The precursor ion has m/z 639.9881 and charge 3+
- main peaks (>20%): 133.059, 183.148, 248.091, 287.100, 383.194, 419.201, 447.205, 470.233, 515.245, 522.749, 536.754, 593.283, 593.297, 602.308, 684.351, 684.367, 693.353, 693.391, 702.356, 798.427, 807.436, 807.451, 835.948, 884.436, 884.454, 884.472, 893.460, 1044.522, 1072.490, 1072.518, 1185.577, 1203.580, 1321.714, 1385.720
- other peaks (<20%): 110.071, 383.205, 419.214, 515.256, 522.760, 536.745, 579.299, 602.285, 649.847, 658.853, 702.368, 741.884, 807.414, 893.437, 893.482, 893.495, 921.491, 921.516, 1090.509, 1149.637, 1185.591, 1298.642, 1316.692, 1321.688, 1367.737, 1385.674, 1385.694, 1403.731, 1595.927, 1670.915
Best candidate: EPTHPERGWIISPLGDN
Confidence in the match: 0.90
Mods: none
Elemental formula: C85H128N24O27
Error: +2.3 ppm
Protein's organism: Homo sapiens
Neutral mass: 1916.942 Da
Peaks accounted for: 133.059: y1, 248.091: y2, 515.245: y5, 602.285: y6, 1090.509: b9, 1203.580: b10, 602.308: b10 2+, 1316.692: b11, 658.853: b11 2+, 1403.731: b12, 702.356: b12 2+, 807.436: b14 2+, 1670.915: b15, 835.948: b15 2+, 893.460: b16 2+, 287.100: y3-H2O, 447.205: b4-H2O, 1072.490: b9-H2O, 536.754: b9-H2O 2+, 1185.577: b10-H2O, 593.297: b10-H2O 2+, 649.847: b11-H2O 2+, 1385.694: b12-H2O, 693.353: b12-H2O 2+, 741.884: b13-H2O 2+, 798.427: b14-H2O 2+, 884.436: b16-H2O 2+, 383.194: PLGD internal, 110.071: Imm-H

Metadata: The sample under study is from Homo sapiens. Sample details: run type: fraction series; strain: IHW09004; material: HLA-homozygous B lymphoblastoid cells; medium: RPMI with 15% fetal bovine serum and sodium pyruvate; extract: HLA-DQ-bound peptides (SPVL3 antibody affinity eluate); fraction: RP-HPLC fraction 22. The workflow contained no protease digestion step. Acquisition was done on TripleTOF 5600.